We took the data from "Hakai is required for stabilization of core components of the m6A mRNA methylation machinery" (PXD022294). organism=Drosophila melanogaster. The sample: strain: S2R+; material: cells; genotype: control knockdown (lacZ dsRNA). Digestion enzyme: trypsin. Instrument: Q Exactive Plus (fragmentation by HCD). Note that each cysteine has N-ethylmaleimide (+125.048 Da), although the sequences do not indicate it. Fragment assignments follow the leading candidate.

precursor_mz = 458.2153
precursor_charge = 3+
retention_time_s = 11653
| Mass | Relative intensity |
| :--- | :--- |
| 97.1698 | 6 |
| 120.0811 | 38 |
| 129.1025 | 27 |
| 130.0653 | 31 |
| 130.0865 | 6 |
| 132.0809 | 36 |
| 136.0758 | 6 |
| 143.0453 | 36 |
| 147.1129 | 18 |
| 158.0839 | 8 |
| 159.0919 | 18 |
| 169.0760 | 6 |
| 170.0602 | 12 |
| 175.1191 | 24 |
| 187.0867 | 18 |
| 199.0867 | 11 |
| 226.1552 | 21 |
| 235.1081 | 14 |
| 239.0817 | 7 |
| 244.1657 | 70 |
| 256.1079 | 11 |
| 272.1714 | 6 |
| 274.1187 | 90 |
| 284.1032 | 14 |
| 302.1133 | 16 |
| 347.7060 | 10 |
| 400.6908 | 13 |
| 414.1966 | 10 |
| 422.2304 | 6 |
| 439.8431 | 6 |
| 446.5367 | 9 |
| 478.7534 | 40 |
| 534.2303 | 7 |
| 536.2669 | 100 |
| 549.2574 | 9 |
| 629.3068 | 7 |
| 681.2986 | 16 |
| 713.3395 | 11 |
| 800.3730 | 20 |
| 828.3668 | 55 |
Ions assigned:
147.1129  y1
244.1657  y2
347.7060  y5 2+
478.7534  y7 2+
536.2669  y8 2+
629.3068  y9 2+
302.1133  b2
129.1025  y1-H2O
130.0865  y1-NH3
226.1552  y2-H2O
284.1032  b2-H2O
274.1187  a2
534.2303  internal-DFDR
120.0811  imm(F)
159.0919  imm(W)
First choice: DWDFDRFFPK 0.99
Chemical formula: C67H85N15O17
Share of listed intensity explained: 56%
Bonds covered: 6 of 9
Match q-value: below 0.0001
Protein's organism: Drosophila melanogaster
Precursor neutral mass: 1371.624 Da
Residues the ladder does not order: F4-D5, R6-F8